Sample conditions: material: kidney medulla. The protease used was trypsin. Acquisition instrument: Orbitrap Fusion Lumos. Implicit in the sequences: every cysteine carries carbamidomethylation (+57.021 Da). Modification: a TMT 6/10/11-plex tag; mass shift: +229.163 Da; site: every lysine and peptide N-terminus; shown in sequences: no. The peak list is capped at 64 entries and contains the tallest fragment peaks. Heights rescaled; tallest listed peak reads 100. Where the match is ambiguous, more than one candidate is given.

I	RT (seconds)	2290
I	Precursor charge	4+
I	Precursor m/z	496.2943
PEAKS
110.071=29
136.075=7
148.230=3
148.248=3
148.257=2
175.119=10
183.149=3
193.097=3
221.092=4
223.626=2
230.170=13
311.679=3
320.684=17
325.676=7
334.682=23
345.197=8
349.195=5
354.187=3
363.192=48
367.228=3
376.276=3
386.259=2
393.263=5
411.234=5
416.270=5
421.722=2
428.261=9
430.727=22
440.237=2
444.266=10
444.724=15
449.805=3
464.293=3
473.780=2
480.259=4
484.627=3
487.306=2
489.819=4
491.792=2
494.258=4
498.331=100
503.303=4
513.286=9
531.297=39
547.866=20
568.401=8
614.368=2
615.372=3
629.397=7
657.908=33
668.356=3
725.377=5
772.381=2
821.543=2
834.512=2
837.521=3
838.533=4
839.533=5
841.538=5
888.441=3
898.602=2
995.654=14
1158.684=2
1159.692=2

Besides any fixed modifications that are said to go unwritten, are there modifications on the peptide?
Negative.

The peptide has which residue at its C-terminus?
Residue: arginine (R).

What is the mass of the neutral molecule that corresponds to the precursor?
In daltons, 1981.148, from (m/z − 1.00728) × 4.

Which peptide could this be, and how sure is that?
DVSHGYVPIKPGVR
How sure: 0.99

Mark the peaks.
{"110.071": "Imm-H", "136.075": "Imm-Y", "175.119": "y1", "193.097": "GY-CO internal", "221.092": "GY internal", "230.170": "cleaved tag", "325.676": "b4-H2O^2+", "334.682": "b4^2+", "345.197": "b1", "354.187": "b5-H2O^2+", "363.192": "b5^2+", "393.263": "y5^2+", "411.234": "y4-NH3", "416.270": "a2", "428.261": "y4", "444.266": "b2", "444.724": "b6^2+", "449.805": "y6^2+", "484.627": "y11^3+", "489.819": "y7-NH3^2+", "491.792": "prec-H2O^4+", "494.258": "b7^2+", "498.331": "y7^2+", "503.303": "a3", "513.286": "b3-H2O", "531.297": "b3", "547.866": "y8^2+", "568.401": "PIK internal", "629.397": "y9^2+", "657.908": "y10^2+", "668.356": "b4", "725.377": "b5", "821.543": "PIKPGV internal", "888.441": "b6", "898.602": "y6", "995.654": "y7"}

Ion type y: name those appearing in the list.
y1, y4, y5, y6, y7, y8, y9, y10 and y11.

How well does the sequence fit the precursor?
Using the theoretical m/z of 496.2951, one obtains an error of -1.7 ppm.

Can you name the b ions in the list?
b1, b2, b3, b4, b5, b6 and b7.

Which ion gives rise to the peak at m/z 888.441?
The peak at m/z 888.441 is assigned to b6, which represents the first 6 residues (DVSHGY), charge 1+.